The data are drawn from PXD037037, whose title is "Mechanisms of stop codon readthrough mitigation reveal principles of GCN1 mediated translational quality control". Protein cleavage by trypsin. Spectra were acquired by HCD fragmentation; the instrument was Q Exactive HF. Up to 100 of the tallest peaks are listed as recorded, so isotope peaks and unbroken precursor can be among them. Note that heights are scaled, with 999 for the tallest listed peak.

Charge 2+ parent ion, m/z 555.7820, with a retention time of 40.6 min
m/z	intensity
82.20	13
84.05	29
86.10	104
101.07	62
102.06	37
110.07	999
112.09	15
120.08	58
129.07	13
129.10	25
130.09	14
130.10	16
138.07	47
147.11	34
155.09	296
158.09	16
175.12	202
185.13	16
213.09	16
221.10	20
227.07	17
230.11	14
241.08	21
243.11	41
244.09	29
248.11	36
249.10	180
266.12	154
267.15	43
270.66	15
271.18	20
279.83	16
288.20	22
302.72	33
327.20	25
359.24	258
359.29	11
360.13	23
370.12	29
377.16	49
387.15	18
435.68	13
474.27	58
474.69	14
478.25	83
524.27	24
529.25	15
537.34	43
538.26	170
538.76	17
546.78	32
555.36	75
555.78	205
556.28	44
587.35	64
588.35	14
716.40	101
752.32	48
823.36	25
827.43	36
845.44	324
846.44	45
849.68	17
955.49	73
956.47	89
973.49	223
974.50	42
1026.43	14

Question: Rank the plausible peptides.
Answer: {"HQEELDALR": "99%"}

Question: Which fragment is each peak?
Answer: 84.05 imm(E-H2O); 86.10 imm(L/I); 101.07 imm(Q); 102.06 imm(E); 110.07 imm(H); 112.09 imm(R-NH3); 158.09 y(1)-NH3; 175.12 y(1); 185.13 internal AL; 248.11 b(2)-H2O; 249.10 b(2)-NH3; 266.12 b(2); 271.18 y(2)-NH3; 288.20 y(2); 359.24 y(3); 377.16 b(3)-H2O; 387.15 internal QEE; 474.27 y(4); 478.25 y(8)-H2O++; 546.78 prec-H2O++; 555.78 prec++; 556.28 prec++ isotope; 587.35 y(5); 716.40 y(6); 752.32 b(6); 823.36 b(7); 827.43 y(7)-H2O; 845.44 y(7); 846.44 y(7) isotope; 955.49 y(8)-H2O; 956.47 y(8)-NH3; 973.49 y(8); 974.50 y(8) isotope